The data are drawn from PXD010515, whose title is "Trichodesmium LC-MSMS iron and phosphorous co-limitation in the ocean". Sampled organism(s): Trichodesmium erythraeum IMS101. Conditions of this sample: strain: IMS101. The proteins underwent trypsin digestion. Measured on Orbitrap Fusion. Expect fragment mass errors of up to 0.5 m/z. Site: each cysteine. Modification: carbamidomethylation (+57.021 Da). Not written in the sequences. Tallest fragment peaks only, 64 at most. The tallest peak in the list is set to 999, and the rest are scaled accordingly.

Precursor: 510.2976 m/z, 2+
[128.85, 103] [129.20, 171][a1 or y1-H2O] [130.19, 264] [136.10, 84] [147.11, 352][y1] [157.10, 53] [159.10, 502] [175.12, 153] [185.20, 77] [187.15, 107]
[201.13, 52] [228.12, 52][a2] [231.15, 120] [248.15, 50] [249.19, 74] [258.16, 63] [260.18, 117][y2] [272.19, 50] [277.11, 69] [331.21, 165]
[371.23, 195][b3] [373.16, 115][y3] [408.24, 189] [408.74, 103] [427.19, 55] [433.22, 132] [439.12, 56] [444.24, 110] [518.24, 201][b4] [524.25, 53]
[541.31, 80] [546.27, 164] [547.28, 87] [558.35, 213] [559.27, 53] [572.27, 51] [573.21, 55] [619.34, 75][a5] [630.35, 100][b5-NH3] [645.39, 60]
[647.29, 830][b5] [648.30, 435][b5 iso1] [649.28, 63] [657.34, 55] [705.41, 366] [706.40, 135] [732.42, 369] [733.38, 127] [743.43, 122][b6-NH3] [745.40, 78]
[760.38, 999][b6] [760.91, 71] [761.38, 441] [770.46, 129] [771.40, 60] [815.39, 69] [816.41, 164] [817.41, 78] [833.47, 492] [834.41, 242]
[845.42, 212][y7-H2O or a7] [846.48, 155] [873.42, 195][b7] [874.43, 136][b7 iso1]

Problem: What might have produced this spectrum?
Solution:
- RVDFELIK 99%

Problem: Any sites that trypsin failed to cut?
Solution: Missed sites: 1, after R1.

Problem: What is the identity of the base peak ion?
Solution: At m/z 760.38 the ion is b6, which denotes the first 6 residues (RVDFEL), charge 1+.

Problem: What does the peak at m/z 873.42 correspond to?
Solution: Peak m/z 873.42 -> b7: the first 7 residues (RVDFELI), charge 1+.